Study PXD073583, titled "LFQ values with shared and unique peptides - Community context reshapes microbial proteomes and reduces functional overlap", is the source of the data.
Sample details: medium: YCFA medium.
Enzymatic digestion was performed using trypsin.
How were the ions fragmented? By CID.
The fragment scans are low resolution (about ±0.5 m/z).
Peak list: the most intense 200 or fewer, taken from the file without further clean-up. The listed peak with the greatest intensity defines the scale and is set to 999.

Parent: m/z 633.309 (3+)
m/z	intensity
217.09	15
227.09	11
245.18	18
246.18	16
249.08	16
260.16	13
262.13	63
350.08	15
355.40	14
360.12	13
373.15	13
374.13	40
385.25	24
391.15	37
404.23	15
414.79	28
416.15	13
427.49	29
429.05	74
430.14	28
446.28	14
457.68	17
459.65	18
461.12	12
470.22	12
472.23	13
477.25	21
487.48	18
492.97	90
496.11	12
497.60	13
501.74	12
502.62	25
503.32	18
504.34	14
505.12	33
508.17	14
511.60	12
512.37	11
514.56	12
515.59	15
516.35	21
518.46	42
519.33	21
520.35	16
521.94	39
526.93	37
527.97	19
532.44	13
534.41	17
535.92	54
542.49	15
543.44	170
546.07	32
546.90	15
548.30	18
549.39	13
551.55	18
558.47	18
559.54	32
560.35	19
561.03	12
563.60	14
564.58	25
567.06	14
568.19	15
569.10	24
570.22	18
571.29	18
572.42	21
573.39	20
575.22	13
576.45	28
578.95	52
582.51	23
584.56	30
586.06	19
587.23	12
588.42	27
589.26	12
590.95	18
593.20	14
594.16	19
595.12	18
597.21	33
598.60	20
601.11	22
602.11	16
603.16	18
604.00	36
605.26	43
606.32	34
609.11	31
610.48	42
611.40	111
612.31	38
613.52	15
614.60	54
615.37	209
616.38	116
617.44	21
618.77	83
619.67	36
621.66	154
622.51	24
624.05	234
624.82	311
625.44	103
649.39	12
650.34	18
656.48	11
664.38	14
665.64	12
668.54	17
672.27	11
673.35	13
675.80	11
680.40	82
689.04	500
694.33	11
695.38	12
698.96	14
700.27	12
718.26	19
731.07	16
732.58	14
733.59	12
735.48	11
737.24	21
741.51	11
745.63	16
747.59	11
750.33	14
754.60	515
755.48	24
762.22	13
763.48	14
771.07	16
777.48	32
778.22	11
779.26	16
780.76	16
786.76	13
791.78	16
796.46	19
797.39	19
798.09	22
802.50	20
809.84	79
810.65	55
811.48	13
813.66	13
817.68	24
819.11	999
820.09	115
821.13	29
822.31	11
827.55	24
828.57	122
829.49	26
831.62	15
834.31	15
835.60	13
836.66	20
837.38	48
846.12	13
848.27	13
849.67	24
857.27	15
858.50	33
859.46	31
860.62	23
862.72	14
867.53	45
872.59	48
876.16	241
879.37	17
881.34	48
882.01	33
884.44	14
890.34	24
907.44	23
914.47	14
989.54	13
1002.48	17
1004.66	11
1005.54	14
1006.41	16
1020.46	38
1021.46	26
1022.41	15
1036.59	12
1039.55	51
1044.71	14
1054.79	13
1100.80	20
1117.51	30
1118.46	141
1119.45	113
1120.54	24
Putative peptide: FNEMQYTRPDIEQVK
Assignment confidence: confident
Modified residues: none; Calculated monoisotopic mass: 1896.9040 Da; Share of listed intensity explained: 37%; Bond coverage: 8 of 14; Protein's organism: Butyrivibrio fibrisolvens; Measured neutral mass: 1896.905 Da; Stretches of unproven order: P9-K15
Peak annotations:
b2+: 262.13
b3+: 391.15
y8++: 492.97
y9++: 543.44
y10++: 624.82
y11++: 689.04
y12++: 754.60
y13++: 819.11
y7+: 828.57
y7+ M+1: 829.49
y14++: 876.16